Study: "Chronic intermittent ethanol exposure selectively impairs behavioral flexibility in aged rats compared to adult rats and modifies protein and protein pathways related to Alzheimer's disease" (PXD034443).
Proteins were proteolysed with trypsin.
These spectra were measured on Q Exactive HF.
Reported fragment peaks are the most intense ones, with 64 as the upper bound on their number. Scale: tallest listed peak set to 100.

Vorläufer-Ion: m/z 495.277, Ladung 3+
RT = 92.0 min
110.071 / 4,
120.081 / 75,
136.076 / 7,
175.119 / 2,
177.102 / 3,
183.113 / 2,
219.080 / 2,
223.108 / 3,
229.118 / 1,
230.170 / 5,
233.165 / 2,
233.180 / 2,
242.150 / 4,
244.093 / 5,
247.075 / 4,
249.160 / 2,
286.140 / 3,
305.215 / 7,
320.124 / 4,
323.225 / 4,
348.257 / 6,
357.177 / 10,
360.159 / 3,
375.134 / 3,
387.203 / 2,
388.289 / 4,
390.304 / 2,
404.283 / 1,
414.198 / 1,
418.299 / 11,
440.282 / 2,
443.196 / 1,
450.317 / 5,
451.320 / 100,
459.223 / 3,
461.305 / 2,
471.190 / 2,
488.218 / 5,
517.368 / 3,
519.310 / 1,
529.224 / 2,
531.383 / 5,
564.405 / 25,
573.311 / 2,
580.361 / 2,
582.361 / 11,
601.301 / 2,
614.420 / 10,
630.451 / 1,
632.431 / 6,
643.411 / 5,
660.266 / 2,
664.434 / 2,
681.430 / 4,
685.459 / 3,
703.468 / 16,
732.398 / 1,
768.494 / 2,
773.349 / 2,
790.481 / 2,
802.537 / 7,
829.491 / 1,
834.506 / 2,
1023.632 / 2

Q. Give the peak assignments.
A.
ion	m/z
y1 +K[+304.2071]	451.320
y2 +I	564.405
y4 +GF	768.494
b2 +LQ	242.150
b3 +D	357.177
b4 +M	488.218
b5 +L	601.301
b7 +DG	773.349
b4-NH3	471.190
a5	573.311
int DM-CO	219.080
int LD	229.118
int QD	244.093
int DM	247.075
int LDG	286.140
int DGF	320.124
int DML	360.159
int QDM	375.134
imm(F)	120.081
tag ion	305.215

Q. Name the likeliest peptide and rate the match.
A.
* LQDMLDGFIK[+304.2071]	almost certain, 99%

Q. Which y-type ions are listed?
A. y1, y2 and y4.